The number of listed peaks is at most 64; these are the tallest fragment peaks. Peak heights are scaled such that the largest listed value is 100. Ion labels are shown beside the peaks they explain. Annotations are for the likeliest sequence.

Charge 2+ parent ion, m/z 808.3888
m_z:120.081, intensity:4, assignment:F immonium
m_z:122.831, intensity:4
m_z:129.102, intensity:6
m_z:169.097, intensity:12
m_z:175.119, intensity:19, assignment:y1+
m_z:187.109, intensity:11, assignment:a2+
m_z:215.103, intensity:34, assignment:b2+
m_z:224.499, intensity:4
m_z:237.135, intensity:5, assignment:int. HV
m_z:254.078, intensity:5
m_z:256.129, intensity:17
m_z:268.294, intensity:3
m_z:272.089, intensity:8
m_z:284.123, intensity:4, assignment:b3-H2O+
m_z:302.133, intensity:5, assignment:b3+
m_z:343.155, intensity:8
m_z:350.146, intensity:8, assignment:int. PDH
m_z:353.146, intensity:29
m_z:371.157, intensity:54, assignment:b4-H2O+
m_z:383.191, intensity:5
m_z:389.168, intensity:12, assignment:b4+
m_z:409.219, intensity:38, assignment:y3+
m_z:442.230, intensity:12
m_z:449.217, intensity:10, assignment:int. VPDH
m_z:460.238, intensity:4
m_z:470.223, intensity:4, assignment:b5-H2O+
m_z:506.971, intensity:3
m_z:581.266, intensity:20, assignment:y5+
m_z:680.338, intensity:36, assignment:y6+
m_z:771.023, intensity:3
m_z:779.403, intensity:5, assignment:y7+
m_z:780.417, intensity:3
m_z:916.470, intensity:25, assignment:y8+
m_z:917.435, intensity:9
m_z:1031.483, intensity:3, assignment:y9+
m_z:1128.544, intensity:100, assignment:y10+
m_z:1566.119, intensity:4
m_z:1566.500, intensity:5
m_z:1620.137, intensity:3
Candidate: VDSSVPDHVVGDSFR
Probability correct: 99%
Modifications: none
Precursor error: -0.5 ppm
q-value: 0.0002
Order not shown by the fragments: V1-D2, G11-D12, S13-F14

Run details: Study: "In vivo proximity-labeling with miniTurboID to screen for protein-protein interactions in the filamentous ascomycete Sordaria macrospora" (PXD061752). Material from Sordaria macrospora was analysed. Sample details: material: mycelium, biotin affinity-enriched proteins; medium: Biomalt maize medium. Peptides were generated by digestion with trypsin. Which instrument? Q Exactive HF. Processing: isotope clusters collapsed and converted to charge 1; other peaks left as measured.